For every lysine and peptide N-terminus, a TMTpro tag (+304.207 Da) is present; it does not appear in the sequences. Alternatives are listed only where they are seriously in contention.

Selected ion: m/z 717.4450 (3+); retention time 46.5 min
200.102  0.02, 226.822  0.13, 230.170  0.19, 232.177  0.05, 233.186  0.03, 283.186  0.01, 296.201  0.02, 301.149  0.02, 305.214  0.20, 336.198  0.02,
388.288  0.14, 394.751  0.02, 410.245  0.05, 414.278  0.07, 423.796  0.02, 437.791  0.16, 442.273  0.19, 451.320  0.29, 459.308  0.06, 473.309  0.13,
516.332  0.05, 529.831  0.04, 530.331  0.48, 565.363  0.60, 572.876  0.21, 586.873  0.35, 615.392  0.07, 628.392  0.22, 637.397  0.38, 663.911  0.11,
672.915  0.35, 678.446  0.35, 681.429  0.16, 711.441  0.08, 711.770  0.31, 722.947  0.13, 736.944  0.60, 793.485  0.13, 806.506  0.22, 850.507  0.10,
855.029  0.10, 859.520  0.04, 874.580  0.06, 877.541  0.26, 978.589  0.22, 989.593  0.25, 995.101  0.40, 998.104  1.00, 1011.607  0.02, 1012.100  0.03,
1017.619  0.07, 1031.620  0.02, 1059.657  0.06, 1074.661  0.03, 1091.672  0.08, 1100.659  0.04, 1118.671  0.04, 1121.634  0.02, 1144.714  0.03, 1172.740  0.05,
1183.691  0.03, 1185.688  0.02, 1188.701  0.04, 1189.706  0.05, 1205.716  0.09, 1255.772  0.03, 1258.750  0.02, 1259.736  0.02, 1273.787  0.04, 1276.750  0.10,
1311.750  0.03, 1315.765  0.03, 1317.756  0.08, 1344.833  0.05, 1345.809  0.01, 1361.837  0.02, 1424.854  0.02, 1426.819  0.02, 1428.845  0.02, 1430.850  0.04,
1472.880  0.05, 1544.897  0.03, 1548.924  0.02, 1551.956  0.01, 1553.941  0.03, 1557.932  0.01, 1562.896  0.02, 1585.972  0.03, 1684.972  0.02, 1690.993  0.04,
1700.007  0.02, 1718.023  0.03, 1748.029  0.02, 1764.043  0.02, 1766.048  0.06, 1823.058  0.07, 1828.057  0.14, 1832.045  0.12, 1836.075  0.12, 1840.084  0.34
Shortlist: {"HKANLTAQINK": 0.99}
PTMs: only the fixed ones | Formula: C77[13C]21H167N21[15N]6O25 | Calculated mass: 2149.3153 Da | Precursor mass error: -1.0 ppm | Bond coverage: 10 of 10 | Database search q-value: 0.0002 | Measured neutral mass: 2149.313 Da | Residues the ladder does not order: none
Annotated peaks: internal-AQ = 200.102, y2(2+) = 283.186, internal-TAQ = 301.149, whole tag = 305.214, a1 = 414.278, b2(2+) = 437.791, b1 = 442.273, y1 = 451.320, b3(2+) = 473.309, b4(2+) = 530.331, y2 = 565.363, b5(2+) = 586.873, b6-H2O(2+) = 628.392, b6(2+) = 637.397, b7-H2O(2+) = 663.911, b7(2+) = 672.915, y3 = 678.446, parent-H2O(3+) = 711.441, parent-NH3(3+) = 711.770, b8(2+) = 736.944, b9(2+) = 793.485, y4 = 806.506, b10(2+) = 850.507, y10(2+) = 855.029, b2 = 874.580, y5 = 877.541, y6 = 978.589, b4 = 1059.657, y7 = 1091.672, b5 = 1172.740, y8-NH3 = 1188.701, y8-NH3+i = 1189.706, y8 = 1205.716, b6-H2O = 1255.772, y9-H2O = 1258.750, y9-NH3 = 1259.736, b6 = 1273.787, y9 = 1276.750, b7 = 1344.833, b8 = 1472.880, b9 = 1585.972, b10 = 1700.007

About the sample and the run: Cleaved with trypsin. The peptides were measured on Orbitrap Fusion Lumos.